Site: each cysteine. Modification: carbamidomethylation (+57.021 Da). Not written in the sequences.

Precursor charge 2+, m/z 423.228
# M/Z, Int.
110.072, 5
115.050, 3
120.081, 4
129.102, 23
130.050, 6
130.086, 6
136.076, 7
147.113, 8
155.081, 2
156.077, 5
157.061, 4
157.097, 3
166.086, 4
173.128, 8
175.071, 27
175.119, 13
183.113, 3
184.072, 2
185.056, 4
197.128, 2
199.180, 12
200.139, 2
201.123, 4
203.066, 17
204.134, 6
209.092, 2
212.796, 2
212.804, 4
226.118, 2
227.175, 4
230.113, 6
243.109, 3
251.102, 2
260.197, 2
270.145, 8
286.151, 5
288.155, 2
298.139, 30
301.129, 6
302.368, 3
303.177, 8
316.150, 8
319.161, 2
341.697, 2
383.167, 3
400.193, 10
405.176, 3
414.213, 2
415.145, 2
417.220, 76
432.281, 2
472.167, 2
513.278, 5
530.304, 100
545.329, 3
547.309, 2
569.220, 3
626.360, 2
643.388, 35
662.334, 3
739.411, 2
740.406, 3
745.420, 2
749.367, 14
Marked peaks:
175.12: y1+ +R
303.18: y2+ +Q
417.22: y3+ +N
530.30: y4+ +I
643.39: y5+ +L
203.07: b2+ +DS
316.15: b3+ +L
286.15: y2-NH3+
400.19: y3-NH3+
513.28: y4-NH3+
626.36: y5-NH3+
185.06: b2-H2O+
298.14: b3-H2O+
175.07: a2+
288.16: a3+
173.13: int. SL-CO
183.11: int. SL-H2O
199.18: int. LI-CO
201.12: int. SL
227.18: int. LI
243.11: int. NQ
Shortlist:
- DSLINQR	0.99
Mods: none
Molecular formula: C34H60N12O13
Calculated mass: 844.4403 Da
Intensity explained: 68%
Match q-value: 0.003
Neutral mass: 844.441 Da
Cleavage: one end was not made by the enzyme
Residues whose order the peaks leave open: D1-S2

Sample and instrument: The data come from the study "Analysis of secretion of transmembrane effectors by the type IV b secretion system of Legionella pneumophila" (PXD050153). The sample originates from Legionella pneumophila. Protease used: trypsin. Data were collected with HCD fragmentation on Q Exactive.